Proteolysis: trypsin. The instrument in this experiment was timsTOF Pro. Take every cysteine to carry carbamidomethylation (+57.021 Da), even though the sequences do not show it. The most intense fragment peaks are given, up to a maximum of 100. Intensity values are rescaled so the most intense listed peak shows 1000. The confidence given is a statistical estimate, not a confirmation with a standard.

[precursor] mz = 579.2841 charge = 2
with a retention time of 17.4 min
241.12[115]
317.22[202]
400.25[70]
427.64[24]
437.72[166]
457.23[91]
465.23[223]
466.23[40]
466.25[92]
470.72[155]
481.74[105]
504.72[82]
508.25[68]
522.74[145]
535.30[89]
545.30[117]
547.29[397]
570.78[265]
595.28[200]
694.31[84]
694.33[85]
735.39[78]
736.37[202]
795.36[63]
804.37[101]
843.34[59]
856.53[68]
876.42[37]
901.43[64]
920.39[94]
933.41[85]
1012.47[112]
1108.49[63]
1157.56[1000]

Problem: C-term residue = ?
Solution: K = lysine.

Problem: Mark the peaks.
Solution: y3 +LGK at 317.22, y5 +AM(+15.99) at 535.30, y9^2+ at 465.23, y10^2+ +D at 522.74, b7 at 694.31, prec-CH4SO^2+ at 547.29, prec-NH3^2+ at 570.78, prec at 1157.56

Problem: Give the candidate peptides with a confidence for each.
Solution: LDGHAEAM(+15.99)LGK (almost certain, 99%)

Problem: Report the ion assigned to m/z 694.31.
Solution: m/z 694.31, ion b7, the first 7 residues (LDGHAEA), charge 1+.